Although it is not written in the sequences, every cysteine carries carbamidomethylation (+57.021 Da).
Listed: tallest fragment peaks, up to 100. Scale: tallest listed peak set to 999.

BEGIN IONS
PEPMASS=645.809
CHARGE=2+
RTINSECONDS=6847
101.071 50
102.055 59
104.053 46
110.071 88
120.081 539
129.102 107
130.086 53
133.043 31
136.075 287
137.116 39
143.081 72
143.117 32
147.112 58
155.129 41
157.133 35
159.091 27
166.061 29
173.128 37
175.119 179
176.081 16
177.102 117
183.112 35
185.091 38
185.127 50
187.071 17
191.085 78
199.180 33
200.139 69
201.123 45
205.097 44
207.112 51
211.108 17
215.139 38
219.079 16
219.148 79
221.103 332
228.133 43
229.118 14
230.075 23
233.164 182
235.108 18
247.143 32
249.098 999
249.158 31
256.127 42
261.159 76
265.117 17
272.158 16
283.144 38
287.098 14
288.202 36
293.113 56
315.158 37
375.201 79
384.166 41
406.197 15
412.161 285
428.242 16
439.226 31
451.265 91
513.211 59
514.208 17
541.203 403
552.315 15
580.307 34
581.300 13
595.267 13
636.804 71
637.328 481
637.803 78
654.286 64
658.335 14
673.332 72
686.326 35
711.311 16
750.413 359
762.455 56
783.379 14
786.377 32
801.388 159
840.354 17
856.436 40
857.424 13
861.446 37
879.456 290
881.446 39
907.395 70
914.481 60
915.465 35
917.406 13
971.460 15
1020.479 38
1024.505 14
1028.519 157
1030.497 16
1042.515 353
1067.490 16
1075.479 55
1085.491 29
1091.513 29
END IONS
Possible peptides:
  [-17.0265]-QHYELGEYIR | confident
Modifications: cyclisation to pyroglutamate on the N-terminus
Monoisotopic mass: 1289.6041 Da
Explained intensity: 56%
Bonds covered: 8 of 9
Organism: Homo sapiens
Observed mass: 1289.603 Da
Assignments: 101.071: Imm-Q; 102.055: Imm-E; 110.071: Imm-H; 136.075: Imm-Y; 175.119: y1; 187.071: int. GE; 221.103: a2; 249.098: b2; 265.117: int. YE-CO; 288.202: y2; 293.113: int. YE; 384.166: a3; 406.197: int. YEL; 412.161: b3; 451.265: y3; 513.211: a4; 541.203: b4; 580.307: y4; 636.804: precursor-H2O^2+; 637.328: y5; 654.286: b5; 711.311: b6; 750.413: y6; 840.354: b7; 861.446: y7-H2O; 879.456: y7; 1024.505: y8-H2O; 1042.515: y8

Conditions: The sample was obtained from Homo sapiens. Recorded for this sample: material: prostate tissue (FFPE radical prostatectomy); extract: whole cell protein extract, SAX fractionated; method: Super-SILAC spike-in reference, Q Exactive. Method used for fragmentation: HCD.